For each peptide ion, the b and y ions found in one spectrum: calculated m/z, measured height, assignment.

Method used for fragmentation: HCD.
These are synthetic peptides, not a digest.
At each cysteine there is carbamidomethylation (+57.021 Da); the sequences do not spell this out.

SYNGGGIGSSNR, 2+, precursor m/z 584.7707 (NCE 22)
<pre>
175.119(2) y1
251.103(38) b2
289.162(3) y2
365.146(14) b3
376.194(10) y3
422.167(12) b4
459.723(69) y10++
463.226(14) y4
479.188(3) b5
520.247(100) y5
536.210(5) b6
541.255(9) y11++
633.331(16) y6
649.294(12) b7
690.353(21) y7
706.315(3) b8
747.374(21) y8
793.348(3) b9
804.396(53) y9
918.439(62) y10
</pre>

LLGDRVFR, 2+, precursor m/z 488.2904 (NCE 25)
<pre>
175.119(48) y1
227.175(24) b2
284.197(6) b3
289.182(100) y4++
322.187(5) y2
375.206(6) y6++
421.256(6) y3
431.748(15) y7++
555.325(6) b5
749.405(6) y6
801.462(28) b7
</pre>

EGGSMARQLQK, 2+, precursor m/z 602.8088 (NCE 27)
<pre>
147.113(75) y1
187.071(5) b2
244.093(5) b3
275.171(33) y2
331.125(8) b4
388.255(11) y3
409.185(7) b8++
437.750(7) y7++
465.727(11) b9++
481.266(13) y8++
509.777(26) y9++
516.314(9) y4
529.756(33) b10++
538.287(70) y10++
672.415(16) y5
689.304(13) b7
743.452(28) y6
817.362(18) b8
874.493(19) y7
930.446(87) b9
1018.546(11) y9
1058.505(100) b10
1075.568(3) y10
</pre>

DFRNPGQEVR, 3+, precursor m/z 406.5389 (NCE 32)
<pre>
175.119(51) y1
263.103(3) b2
267.127(3) b4++
274.187(100) y2
315.653(3) b5++
343.185(18) y6++
344.164(7) b6++
403.230(59) y3
408.193(1) b7++
419.204(34) b3
478.257(34) y8++
531.289(80) y4
533.247(94) b4
551.791(7) y9++
588.310(55) y5
685.363(11) y6
687.321(18) b6
799.406(2) y7
815.379(2) b7
</pre>

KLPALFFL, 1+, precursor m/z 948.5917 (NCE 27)
<pre>
279.170(2) y2
410.276(7) b4
426.239(3) y3
523.360(24) b5
539.323(2) y4
670.429(37) b6
707.413(100) y6
817.497(35) b7
820.497(11) y7
</pre>

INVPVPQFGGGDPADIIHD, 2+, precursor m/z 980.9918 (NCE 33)
<pre>
228.134(100) b2
271.104(44) y2
327.203(25) b3
384.188(11) y3
424.255(21) b4
497.272(7) y4
523.324(7) b5
612.299(5) y5
671.307(2) y13++
719.833(59) y14++
769.368(2) y15++
780.389(59) y7
817.894(5) y16++
867.428(2) y17++
895.416(3) y8
952.437(4) y9
1009.458(6) y10
1066.480(18) y11
1213.548(24) y12
1341.607(2) y13
1438.660(46) y14
1634.781(9) y16
</pre>

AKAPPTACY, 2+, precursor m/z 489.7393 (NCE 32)
<pre>
182.081(81) y1
200.139(62) b2
271.176(28) b3
283.668(3) b6++
319.187(4) b7++
342.112(97) y2
368.229(10) b4
399.202(3) b8++
413.149(9) y3
465.282(5) b5
514.197(5) y4
566.330(47) b6
611.249(44) y5
637.367(77) b7
708.302(100) y6
779.339(30) y7
797.397(37) b8
907.434(5) y8
</pre>

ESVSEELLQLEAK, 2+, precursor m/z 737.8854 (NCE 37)
<pre>
147.113(28) y1
217.082(100) b2
218.150(63) y2
316.150(9) b3
347.193(35) y3
403.182(4) b4
460.277(69) y4
532.225(3) b5
588.335(45) y5
661.268(1) b6
701.419(56) y6
814.503(32) y7
943.546(27) y8
1072.589(15) y9
1159.620(31) y10
1258.689(3) y11
</pre>

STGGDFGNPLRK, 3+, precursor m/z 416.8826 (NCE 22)
<pre>
189.087(13) b2
257.179(3) y4++
342.711(1) y6++
416.245(10) y7++
473.759(3) y8++
502.270(7) y9++
513.351(8) y4
530.780(100) y10++
581.304(9) y11++
627.394(1) y5
684.415(3) y6
</pre>

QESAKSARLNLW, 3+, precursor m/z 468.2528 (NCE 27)
<pre>
205.097(100) y1
258.108(9) b2
318.181(12) y2
486.267(6) b9++
529.809(5) y9++
543.289(53) b10++
573.325(23) y10++
599.831(60) b11++
637.846(16) y11++
772.446(7) y6
859.478(23) y7
987.573(4) y8
</pre>

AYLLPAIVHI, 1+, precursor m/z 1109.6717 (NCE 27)
<pre>
269.161(38) y2
348.192(28) b3
368.229(22) y3
629.366(20) b6
649.403(100) y6
742.450(27) b7
762.487(24) y7
841.518(24) b8
978.577(36) b9
</pre>

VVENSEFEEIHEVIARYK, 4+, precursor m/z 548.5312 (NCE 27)
<pre>
147.113(4) y1
199.144(40) b2
310.176(2) y2
325.703(1) y5++
328.187(5) b3
375.237(2) y6++
439.758(2) y7++
442.230(2) b4
462.917(3) y11+++
466.277(2) y3
508.288(15) y8++
511.940(9) y12+++
529.262(6) b5
537.314(6) y4
564.830(15) y9++
583.965(8) y14+++
621.979(8) y15+++
629.351(27) y10++
650.398(8) y5
658.304(5) b6
664.994(11) y16+++
693.872(61) y11++
698.016(8) y17+++
749.467(3) y6
767.407(100) y12++
831.928(21) y13++
875.444(34) y14++
878.509(4) y7
932.465(15) y15++
996.987(4) y16++
1015.568(2) y8
</pre>

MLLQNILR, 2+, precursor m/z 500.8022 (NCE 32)
<pre>
175.119(13) y1
245.132(35) b2
288.203(8) y2
322.198(2) y5++
358.216(5) b3
378.740(5) y6++
401.287(5) y3
515.330(28) y4
643.389(56) y5
756.473(100) y6
869.557(21) y7
</pre>

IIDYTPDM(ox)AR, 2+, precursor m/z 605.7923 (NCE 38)
<pre>
175.119(37) y1
227.175(59) b2
246.156(17) y2
303.139(12) y5++
342.202(66) b3
393.191(39) y3
508.218(7) y4
605.271(100) y5
706.319(37) y6
869.382(34) y7
984.409(59) y8
1097.493(5) y9
</pre>